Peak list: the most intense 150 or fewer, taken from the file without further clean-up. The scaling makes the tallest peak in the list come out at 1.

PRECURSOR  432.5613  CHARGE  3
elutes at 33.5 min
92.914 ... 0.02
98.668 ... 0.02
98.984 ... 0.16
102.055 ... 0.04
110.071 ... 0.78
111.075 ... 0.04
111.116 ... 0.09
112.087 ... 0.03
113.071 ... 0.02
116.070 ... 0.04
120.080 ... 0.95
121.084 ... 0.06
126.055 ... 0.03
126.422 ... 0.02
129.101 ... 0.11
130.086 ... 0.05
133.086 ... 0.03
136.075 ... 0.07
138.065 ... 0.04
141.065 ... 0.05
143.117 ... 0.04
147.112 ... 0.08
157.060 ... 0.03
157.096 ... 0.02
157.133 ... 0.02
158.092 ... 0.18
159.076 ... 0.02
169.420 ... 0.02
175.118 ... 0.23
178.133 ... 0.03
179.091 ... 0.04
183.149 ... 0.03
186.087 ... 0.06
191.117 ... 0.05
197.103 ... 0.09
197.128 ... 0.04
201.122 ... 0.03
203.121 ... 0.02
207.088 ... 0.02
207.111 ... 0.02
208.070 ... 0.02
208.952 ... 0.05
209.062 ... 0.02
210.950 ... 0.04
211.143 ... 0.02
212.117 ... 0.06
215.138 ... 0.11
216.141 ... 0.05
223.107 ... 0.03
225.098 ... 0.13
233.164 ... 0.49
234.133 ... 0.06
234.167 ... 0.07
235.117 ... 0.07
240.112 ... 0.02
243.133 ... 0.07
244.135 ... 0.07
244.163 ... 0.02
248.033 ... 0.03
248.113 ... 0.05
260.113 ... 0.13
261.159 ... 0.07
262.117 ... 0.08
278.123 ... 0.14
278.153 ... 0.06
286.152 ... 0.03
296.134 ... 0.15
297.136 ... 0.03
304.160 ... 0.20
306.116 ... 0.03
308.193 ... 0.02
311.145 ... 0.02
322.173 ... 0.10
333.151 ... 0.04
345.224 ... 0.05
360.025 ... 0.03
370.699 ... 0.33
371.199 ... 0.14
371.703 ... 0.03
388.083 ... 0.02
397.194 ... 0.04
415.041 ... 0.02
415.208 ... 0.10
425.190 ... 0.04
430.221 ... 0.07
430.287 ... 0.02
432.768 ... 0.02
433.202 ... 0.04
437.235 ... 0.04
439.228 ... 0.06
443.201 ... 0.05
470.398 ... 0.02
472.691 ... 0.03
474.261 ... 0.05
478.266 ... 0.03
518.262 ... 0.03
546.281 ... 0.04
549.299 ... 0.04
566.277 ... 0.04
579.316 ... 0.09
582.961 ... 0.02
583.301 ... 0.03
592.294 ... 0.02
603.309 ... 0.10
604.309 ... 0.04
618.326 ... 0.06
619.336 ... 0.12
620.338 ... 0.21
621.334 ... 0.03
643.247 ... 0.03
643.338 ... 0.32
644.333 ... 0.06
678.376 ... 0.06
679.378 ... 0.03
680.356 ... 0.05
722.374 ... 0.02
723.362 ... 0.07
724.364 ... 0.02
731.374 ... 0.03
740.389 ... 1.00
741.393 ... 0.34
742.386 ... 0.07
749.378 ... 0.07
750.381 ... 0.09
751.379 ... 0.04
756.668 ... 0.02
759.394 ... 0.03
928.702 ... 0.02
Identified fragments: 102.055 = Imm-E; 110.071 = Imm-H; 111.075 = Imm-H 13C; 112.087 = Imm-R-NH3; 120.080 = Imm-F; 121.084 = Imm-F 13C; 141.065 = int. AS-H2O; 158.092 = y1-NH3; 159.076 = int. AS; 175.118 = y1; 183.149 = int. PI-CO; 197.103 = int. SH-CO; 207.088 = int. SH-H2O; 211.143 = int. PI; 215.138 = int. IE-CO; 225.098 = int. SH; 233.164 = a2; 234.167 = a2 13C; 235.117 = int. HP; 243.133 = int. IE; 261.159 = b2; 278.123 = int. ASH-H2O; 286.152 = y2-H2O; 296.134 = int. ASH; 297.136 = int. ASH 13C; 304.160 = y2; 308.193 = int. PPI; 322.173 = y5^2; 370.699 = y6^2; 371.199 = y6^2 13C; 371.703 = y6^2 13C2; 430.221 = y7-H2O^2; 437.235 = int. PPIE; 439.228 = y7^2; 443.201 = int. FASH; 518.262 = y9^2; 546.281 = y4; 566.277 = int. PPIEE; 643.338 = y5; 722.374 = y6-H2O; 723.362 = y6-NH3; 724.364 = y6-NH3 13C; 740.389 = y6; 741.393 = y6 13C
Shortlist: {"LFASHPPIEER": "99%"}
PTMs: none
Elemental formula: C59H90N16O17
Theoretical neutral mass: 1294.6670 Da
Error: -3.8 ppm
Explained intensity: 63%
Bond coverage: 7 of 10
Protein match: Protease HtpX (htpX, A0A0K2G9D3)
Protein positions: 275-285
Taxon: Nitrospira moscoviensis
Residues the ladder does not order: L1-F2, A3-S4, I8-E9

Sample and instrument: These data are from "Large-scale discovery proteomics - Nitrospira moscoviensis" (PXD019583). Source organism: Nitrospira moscoviensis. Cleavage enzyme: trypsin. The measurements were made on Q Exactive.